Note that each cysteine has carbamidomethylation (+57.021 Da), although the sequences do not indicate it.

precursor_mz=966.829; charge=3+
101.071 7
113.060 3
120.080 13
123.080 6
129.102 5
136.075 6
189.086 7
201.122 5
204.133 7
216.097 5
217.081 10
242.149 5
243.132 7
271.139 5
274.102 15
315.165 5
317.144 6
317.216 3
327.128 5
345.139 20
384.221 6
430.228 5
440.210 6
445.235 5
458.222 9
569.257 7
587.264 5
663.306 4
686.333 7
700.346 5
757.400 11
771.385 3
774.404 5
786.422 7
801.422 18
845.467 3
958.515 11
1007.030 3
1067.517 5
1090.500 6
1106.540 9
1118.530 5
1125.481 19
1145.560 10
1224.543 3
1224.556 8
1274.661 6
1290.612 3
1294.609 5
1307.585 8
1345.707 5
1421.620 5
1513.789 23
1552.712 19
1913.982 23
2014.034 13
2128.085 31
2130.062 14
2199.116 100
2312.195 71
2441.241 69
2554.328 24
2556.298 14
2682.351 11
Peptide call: SEGALELADVSAELPGLKWMPGVSQWK, 90%
Modified residues: none | Calculated mass: 2897.4633 Da | Intensity explained: 66% | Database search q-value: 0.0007 | Residues the ladder does not order: S1-E2, S11-L14, P15-K18, W19-M20, P21-K27
Labelled peaks:
ion	m/z
immonium Q	101.071
y1-H2O	129.102
a2	189.086
internal SQ	216.097
b2	217.081
internal GAL	242.149
internal LE	243.132
b3	274.102
internal VSQ	315.165
a4	317.144
b4-H2O	327.128
b4	345.139
a5	430.228
b5-H2O	440.210
b5	458.222
b6-H2O	569.257
b6	587.264
b7	700.346
y13++	757.400
b8	771.385
y7	801.422
y18++	1007.030
y9	1118.530
y13	1513.789
y17	1913.982
y19	2128.085
y20	2199.116
y21	2312.195
y22	2441.241
y23	2554.328

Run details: Species in the dataset: Homo sapiens and Mus musculus. The study asks how polyglutamine-expanded huntingtin disrupts translation, leading to ribosome pausing, collisions and eIF5A depletion in Huntington's disease models. Proteomics was done on isolated polysomes, including RNase-digested polysomes, and on detergent-resistant aggregate fractions from HD mouse brain and cultured cells. Conditions of this sample: method: HCD, Orbitrap MS/MS peak list (MaxQuant). Peptides were produced with trypsin as the protease. Multiply charged fragments may be listed at their singly charged m/z, since the data were charge-deconvoluted.